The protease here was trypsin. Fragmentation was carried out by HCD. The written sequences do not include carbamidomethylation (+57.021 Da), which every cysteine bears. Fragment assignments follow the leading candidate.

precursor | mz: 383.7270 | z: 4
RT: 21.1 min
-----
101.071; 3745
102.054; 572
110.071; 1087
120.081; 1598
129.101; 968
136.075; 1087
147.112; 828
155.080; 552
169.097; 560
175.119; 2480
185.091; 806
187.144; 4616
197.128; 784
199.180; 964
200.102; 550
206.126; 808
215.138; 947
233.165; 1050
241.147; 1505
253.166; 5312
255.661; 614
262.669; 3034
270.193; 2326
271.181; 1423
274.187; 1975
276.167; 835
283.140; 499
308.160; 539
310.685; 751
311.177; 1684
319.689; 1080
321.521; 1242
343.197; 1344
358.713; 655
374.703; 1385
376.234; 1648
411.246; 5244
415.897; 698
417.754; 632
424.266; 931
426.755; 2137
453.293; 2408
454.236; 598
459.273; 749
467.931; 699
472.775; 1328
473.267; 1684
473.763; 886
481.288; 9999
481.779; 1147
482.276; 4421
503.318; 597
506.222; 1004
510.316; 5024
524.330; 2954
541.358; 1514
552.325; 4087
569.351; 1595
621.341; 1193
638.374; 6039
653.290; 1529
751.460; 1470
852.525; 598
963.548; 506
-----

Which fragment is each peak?
ion	m/z
immonium Q	101.071
immonium H	110.071
internal-PG	155.080
y1	175.119
internal-TL-CO	187.144
internal-TL-H2O	197.128
internal-AQ	200.102
y3(2+)	206.126
internal-TL	215.138
b5(2+)	241.147
b2-NH3	253.166
y4(2+)	255.661
b2	270.193
y2	274.187
internal-PGGA	283.140
y5-NH3(2+)	311.177
y5(2+)	319.689
internal-QTL	343.197
y6(2+)	376.234
y3	411.246
y7-H2O(2+)	417.754
b4	424.266
y7(2+)	426.755
a5	453.293
b5	481.288
y8-H2O(2+)	481.779
y8-NH3(2+)	482.276
y4	510.316
a6	524.330
b6	552.325
y5-NH3	621.341
y5	638.374
y6	751.460

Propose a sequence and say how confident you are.
LRPGGAQTLQVHVR (prob. 99%)

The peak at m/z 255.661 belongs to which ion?
That's y4(2+) at m/z 255.661, in other words the last 4 residues (VHVR), charge 2+.

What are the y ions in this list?
y1, y2, y3, y4, y5, y6 and y7.

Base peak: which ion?
m/z 481.288 is due to b5, that is, the first 5 residues (LRPGG), charge 1+.